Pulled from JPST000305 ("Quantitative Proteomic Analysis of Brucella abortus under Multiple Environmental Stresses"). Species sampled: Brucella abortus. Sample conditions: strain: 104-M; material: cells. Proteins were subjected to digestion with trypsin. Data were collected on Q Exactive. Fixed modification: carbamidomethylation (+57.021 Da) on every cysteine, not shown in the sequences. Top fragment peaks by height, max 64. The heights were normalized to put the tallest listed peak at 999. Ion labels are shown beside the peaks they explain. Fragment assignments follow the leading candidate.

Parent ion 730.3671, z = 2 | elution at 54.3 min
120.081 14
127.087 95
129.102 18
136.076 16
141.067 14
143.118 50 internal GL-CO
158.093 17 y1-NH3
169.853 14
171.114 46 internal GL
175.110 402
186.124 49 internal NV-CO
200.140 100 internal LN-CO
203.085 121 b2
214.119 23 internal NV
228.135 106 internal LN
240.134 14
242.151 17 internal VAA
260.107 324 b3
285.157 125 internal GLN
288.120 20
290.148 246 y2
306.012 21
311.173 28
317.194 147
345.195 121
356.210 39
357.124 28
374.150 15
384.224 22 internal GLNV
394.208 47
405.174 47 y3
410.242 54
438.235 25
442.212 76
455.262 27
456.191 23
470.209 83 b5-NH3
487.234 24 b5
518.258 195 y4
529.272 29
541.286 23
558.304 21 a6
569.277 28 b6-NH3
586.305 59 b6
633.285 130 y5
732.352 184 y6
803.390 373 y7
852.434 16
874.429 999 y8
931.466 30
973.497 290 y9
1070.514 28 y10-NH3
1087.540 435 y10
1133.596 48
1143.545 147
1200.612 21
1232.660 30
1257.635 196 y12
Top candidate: AMGLNVAAVDIDDR [0.99]
Mods: none
Molecular formula: C60H102N18O22S
Theoretical neutral mass: 1458.7137 Da
Explained intensity: 73%
Bonds covered: 11 of 13
Protein's organism: Brucella abortus
Order not shown by the fragments: A1-M2, D13-R14